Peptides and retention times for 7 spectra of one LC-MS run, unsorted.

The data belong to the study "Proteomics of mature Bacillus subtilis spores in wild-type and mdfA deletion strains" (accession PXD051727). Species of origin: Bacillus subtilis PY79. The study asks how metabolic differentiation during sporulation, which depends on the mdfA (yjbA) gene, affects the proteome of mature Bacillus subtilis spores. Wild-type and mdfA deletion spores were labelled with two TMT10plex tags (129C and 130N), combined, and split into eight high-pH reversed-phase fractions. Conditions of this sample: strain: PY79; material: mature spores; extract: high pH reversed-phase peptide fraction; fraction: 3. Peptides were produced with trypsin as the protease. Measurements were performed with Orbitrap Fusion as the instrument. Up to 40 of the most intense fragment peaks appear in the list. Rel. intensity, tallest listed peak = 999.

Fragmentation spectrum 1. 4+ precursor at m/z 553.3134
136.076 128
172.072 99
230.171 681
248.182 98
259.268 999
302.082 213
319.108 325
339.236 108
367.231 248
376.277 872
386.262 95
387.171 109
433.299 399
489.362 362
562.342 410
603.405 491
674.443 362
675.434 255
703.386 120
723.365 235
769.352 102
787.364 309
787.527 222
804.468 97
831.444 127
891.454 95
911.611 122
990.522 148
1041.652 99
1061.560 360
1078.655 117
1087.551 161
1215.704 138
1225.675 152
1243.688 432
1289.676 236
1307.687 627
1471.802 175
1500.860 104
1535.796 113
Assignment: (tmt)-HM(ox)GTDYK(tmt)VEIEGK(tmt)
Confidence: strong, 90%
Lower-ranked matches: none found
Fragment ions: 376.277 y1 +K(tmt), 433.299 y2 +G, 562.342 y3 +E, 804.468 y5 +EI, 367.231 b1 +(tmt)-H, 787.364 b5, 1307.687 b7 +YK(tmt), 1535.796 b9 +VE, 723.365 b5-CH4SO, 769.352 b5-H2O, 1243.688 b7-CH4SO, 1289.676 b7-H2O, 1471.802 b9-CH4SO, 339.236 a1, 136.076 imm(Y), 230.171 intact tag
Eluted at 42.0 min

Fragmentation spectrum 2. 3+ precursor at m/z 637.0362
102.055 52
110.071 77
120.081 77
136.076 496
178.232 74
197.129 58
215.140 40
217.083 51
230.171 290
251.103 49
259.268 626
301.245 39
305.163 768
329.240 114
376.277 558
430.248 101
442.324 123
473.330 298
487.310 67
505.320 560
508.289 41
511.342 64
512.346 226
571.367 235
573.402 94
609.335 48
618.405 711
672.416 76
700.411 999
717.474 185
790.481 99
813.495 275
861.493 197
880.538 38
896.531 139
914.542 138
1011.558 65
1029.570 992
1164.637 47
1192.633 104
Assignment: (tmt)-VIEEITDYVLEK(tmt)
Confidence: very strong, 99%
Lower-ranked matches: none found
Fragment ions: 376.277 y1 +K(tmt), 505.320 y2 +E, 618.405 y3 +L, 717.474 y4 +V, 880.538 y5 +Y, 329.240 b1 +(tmt)-V, 442.324 b2 +I, 571.367 b3 +E, 700.411 b4 +E, 813.495 b5 +I, 914.542 b6 +T, 1029.570 b7 +D, 1192.633 b8 +Y, 487.310 y2-H2O, 896.531 b6-H2O, 1011.558 b7-H2O, 301.245 a1, 672.416 a4, 1164.637 a8, 197.129 IT-H2O internal, 215.140 IT internal, 217.083 TD internal, 102.055 imm(E), 136.076 imm(Y), 230.171 intact tag
Eluted at 112.3 min

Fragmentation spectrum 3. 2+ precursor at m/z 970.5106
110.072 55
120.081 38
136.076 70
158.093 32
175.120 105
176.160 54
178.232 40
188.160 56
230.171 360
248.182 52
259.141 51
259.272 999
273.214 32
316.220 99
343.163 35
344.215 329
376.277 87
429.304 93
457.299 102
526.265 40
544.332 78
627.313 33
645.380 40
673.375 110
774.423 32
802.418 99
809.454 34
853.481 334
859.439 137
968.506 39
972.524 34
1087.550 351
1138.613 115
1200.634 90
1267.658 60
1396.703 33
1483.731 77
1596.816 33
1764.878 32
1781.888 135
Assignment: (tmt)-NISEEGLDLLTSYTR
Confidence: very strong, 99%
Lower-ranked matches: none found
Fragment ions: 175.120 y1 +R, 526.265 y4 +SYT, 627.313 y5 +T, 853.481 y7 +LL, 968.506 y8 +D, 1138.613 y10 +GL, 1267.658 y11 +E, 1396.703 y12 +E, 1483.731 y13 +S, 1596.816 y14 +I, 344.215 b1 +(tmt)-N, 457.299 b2 +I, 544.332 b3 +S, 673.375 b4 +E, 802.418 b5 +E, 859.439 b6 +G, 972.524 b7 +L, 1087.550 b8 +D, 1200.634 b9 +L, 158.093 y1-NH3, 259.141 y2-NH3, 316.220 a1, 429.304 a2, 645.380 a4, 774.423 a5, 136.076 imm(Y), 230.171 intact tag
Eluted at 92.6 min

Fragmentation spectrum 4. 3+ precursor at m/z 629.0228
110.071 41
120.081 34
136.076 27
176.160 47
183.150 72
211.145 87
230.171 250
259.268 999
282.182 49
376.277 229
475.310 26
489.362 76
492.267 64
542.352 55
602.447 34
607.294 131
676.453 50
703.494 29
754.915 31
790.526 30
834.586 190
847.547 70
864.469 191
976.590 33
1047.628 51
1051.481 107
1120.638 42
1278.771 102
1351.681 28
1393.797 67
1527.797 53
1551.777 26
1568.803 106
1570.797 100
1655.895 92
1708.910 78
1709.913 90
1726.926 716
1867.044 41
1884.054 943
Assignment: (tmt)-FDDLSEDTK(tmt)K(tmt)
Confidence: very strong, 99%
Lower-ranked matches: none found
Fragment ions: 376.277 y1 +K(tmt), 834.586 y3 +TK(tmt), 475.310 y4++ +D, 1278.771 y7 +LSE, 1393.797 y8 +D, 754.915 y9++ +D, 492.267 b2 +(tmt)-FD, 607.294 b3 +D, 1051.481 b7, 120.081 imm(F), 230.171 intact tag
Eluted at 55.1 min

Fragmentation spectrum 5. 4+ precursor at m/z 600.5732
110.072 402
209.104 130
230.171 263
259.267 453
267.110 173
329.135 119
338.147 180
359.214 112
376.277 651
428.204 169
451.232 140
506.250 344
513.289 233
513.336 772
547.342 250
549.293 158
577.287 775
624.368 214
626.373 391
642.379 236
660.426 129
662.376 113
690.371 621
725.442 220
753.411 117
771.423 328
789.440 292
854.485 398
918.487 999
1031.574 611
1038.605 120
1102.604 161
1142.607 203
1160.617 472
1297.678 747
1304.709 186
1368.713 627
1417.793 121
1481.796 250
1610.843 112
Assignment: (tmt)-EM(ox)ALVEIAHELFEEHK(tmt)
Confidence: very strong, 99%
Lower-ranked matches: none found
Fragment ions: 376.277 y1 +K(tmt), 513.336 y2 +H, 642.379 y3 +E, 771.423 y4 +E, 1160.617 y7 +ELF, 1297.678 y8 +H, 1610.843 y11 +EIA, 359.214 b1 +(tmt)-E, 506.250 b2 +M(ox), 577.287 b3 +A, 690.371 b4 +L, 789.440 b5 +V, 918.487 b6 +E, 1031.574 b7 +I, 1102.604 b8 +A, 1368.713 b10 +HE, 1481.796 b11 +L, 624.368 y3-H2O, 753.411 y4-H2O, 451.232 y5-NH3++, 1142.607 y7-H2O, 513.289 b3-CH4SO, 626.373 b4-CH4SO, 725.442 b5-CH4SO, 854.485 b6-CH4SO, 1038.605 b8-CH4SO, 1304.709 b10-CH4SO, 1417.793 b11-CH4SO, 549.293 a3, 662.376 a4, 209.104 AH internal, 267.110 HE internal, 338.147 AHE internal, 110.072 imm(H), 230.171 intact tag
Eluted at 100.6 min

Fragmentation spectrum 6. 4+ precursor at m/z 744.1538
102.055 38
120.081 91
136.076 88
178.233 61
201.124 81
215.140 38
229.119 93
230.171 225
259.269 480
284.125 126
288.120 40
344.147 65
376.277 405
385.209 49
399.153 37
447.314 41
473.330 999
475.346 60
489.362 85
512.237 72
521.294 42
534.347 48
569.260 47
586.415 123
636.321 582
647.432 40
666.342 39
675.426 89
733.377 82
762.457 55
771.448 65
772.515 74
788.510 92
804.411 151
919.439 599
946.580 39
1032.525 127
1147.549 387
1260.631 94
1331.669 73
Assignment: (tmt)-GYADPADIDLAIIEETGEVSVIPK(tmt)
Confidence: strong, 90%
Lower-ranked matches: none found
Fragment ions: 376.277 y1 +K(tmt), 473.330 y2 +P, 586.415 y3 +I, 772.515 y5 +SV, 521.294 b3 +(tmt)-GYA, 636.321 b4 +D, 733.377 b5 +P, 804.411 b6 +A, 919.439 b7 +D, 1032.525 b8 +I, 1147.549 b9 +D, 1260.631 b10 +L, 1331.669 b11 +A, 201.124 DI-CO internal, 229.119 DI internal, 284.125 ADP internal, 288.120 ETG internal, 344.147 DID internal, 399.153 DPAD internal, 512.237 PADID internal, 102.055 imm(E), 136.076 imm(Y), 230.171 intact tag
Eluted at 109.3 min

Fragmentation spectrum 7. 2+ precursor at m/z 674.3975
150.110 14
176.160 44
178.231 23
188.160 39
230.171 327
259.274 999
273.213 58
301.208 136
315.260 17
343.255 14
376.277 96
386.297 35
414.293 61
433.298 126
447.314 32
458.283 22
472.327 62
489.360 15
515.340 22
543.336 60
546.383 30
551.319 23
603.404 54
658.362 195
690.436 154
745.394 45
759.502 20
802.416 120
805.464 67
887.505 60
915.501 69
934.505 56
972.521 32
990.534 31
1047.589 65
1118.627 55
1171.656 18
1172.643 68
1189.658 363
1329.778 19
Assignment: (tmt)-ALEDSGIGK(tmt)
Confidence: very strong, 99%
Lower-ranked matches: none found
Fragment ions: 376.277 y1 +K(tmt), 433.298 y2 +G, 546.383 y3 +I, 603.404 y4 +G, 690.436 y5 +S, 805.464 y6 +D, 934.505 y7 +E, 1047.589 y8 +L, 301.208 b1 +(tmt)-A, 414.293 b2 +L, 543.336 b3 +E, 658.362 b4 +D, 745.394 b5 +S, 802.416 b6 +G, 915.501 b7 +I, 972.521 b8 +G, 273.213 a1, 386.297 a2, 515.340 a3, 887.505 a7, 230.171 intact tag
Eluted at 43.1 min